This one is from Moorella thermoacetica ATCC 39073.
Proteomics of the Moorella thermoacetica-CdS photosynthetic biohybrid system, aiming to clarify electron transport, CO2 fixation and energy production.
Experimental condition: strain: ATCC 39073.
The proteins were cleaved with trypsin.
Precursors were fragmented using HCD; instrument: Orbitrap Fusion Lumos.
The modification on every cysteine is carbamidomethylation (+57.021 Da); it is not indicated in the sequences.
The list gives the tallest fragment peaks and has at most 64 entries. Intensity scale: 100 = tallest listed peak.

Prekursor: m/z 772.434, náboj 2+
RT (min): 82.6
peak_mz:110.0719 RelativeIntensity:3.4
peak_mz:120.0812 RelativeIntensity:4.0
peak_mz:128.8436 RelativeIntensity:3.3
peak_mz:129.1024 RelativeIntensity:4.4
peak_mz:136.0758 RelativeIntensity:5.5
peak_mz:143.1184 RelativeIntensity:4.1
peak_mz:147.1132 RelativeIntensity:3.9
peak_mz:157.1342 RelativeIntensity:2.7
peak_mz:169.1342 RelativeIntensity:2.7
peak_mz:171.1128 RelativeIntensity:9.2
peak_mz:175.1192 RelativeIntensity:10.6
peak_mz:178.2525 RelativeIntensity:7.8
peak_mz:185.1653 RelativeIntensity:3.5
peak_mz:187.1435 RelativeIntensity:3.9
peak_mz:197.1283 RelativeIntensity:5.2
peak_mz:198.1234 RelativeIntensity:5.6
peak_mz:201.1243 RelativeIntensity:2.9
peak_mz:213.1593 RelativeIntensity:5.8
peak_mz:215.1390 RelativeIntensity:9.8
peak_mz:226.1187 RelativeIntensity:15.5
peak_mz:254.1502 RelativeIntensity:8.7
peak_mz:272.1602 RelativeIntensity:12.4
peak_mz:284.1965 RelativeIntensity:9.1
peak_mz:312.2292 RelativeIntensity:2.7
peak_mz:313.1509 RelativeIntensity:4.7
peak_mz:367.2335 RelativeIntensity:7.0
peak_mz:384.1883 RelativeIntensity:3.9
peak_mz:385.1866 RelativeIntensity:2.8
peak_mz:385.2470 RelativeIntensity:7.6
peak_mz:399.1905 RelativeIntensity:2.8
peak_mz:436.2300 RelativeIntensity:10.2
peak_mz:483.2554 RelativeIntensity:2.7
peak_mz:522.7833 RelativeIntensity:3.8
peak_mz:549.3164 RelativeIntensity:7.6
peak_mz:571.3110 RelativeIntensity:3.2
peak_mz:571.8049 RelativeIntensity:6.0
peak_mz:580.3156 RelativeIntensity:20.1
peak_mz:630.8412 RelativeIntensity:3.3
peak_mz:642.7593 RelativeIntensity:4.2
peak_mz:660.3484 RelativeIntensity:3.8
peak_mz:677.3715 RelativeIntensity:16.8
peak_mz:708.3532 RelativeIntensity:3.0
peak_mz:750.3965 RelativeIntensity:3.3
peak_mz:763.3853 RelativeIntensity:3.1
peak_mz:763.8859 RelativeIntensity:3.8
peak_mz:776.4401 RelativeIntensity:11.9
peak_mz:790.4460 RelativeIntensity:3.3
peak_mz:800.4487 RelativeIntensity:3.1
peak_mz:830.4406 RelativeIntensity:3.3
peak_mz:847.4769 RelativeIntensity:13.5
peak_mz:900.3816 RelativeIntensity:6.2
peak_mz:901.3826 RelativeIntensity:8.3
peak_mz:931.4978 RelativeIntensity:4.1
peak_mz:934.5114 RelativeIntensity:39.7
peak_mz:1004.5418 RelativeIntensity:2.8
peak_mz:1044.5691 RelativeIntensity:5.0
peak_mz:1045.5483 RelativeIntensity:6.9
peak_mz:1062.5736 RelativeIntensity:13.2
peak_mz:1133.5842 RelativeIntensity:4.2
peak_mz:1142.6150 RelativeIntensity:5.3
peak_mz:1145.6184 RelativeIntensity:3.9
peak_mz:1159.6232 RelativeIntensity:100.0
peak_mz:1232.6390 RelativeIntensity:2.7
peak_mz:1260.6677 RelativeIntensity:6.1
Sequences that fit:
* LGLTPQSAVQLGGFR 0.99
PTMs: none | Molecular formula: C69H114N20O20 | Theoretical neutral mass: 1542.8518 Da | Explained intensity: 78% | Backbone bonds with an ion: 11 of 14 | Precursor neutral mass: 1542.853 Da | Peptide ends: one end was not made by the enzyme
Annotation: 1159.6232 (y11); 934.5114 (y9); 580.3156 (y11 2+); 677.3715 (y6); 226.1187 (internal PQ); 847.4769 (y8); 1062.5736 (y10); 272.1602 (internal GLT); 776.4401 (y7); 175.1192 (y1); 436.2300 (y4); 215.1390 (internal LT); 171.1128 (b2); 284.1965 (b3); 254.1502 (internal GLT-H2O); 385.2470 (b4); 549.3164 (y5); 367.2335 (b4-H2O); 1045.5483 (y10-NH3); 1260.6677 (y12); 571.8049 (y11-NH3 2+); 198.1234 (internal PQ-CO); 197.1283 (internal LT-H2O); 1044.5691 (y10-H2O); 313.1509 (internal PQS); 143.1184 (a2); 120.0812 (imm F); 187.1435 (internal LT-CO); 384.1883 (internal PQSA); 660.3484 (y6-NH3); 522.7833 (y10-H2O 2+); 630.8412 (y12 2+); 830.4406 (y8-NH3); 571.3110 (y11-H2O 2+); 483.2554 (internal PQSAV)